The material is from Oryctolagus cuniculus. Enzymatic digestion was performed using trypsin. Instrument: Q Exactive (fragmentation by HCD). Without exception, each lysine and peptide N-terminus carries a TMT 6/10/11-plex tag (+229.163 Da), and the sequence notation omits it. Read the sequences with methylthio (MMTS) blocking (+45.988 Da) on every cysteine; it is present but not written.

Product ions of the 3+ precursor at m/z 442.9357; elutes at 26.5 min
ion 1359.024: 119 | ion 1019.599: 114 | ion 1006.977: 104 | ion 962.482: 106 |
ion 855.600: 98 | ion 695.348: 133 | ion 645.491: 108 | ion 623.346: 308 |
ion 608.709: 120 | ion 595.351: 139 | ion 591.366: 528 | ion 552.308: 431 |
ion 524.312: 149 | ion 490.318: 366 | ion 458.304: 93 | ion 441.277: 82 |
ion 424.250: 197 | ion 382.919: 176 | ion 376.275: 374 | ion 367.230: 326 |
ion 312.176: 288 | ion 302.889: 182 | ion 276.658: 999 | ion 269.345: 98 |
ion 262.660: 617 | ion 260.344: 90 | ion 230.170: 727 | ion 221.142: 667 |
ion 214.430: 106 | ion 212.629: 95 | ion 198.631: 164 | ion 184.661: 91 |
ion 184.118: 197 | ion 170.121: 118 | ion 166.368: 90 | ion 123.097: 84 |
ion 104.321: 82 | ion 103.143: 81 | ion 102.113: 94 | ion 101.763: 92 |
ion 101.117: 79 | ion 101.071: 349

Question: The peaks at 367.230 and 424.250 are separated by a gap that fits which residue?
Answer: The separation is 57.020, consistent with glycine (G) at residue mass 57.021.

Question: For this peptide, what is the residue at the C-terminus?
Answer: K, that is, lysine.

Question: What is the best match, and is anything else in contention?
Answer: HGQALTNK - confident, 99%

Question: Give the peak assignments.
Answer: 101.071 imm. Q; 184.118 b1++; 212.629 b2++; 230.170 cleaved tag; 276.658 b3++; 312.176 b4++; 367.230 b1; 376.275 y1; 424.250 b2; 490.318 y2; 524.312 a3; 552.308 b3; 591.366 y3; 595.351 a4; 623.346 b4

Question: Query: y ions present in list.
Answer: y1, y2 and y3.

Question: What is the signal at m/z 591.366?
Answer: You are looking at y3 at m/z 591.366, which corresponds to the last 3 residues (TNK), charge 1+.

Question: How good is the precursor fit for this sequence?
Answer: The error is +2.4 ppm, given a calculated m/z of 442.9347.

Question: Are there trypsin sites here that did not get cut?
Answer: Missed cleavages: none.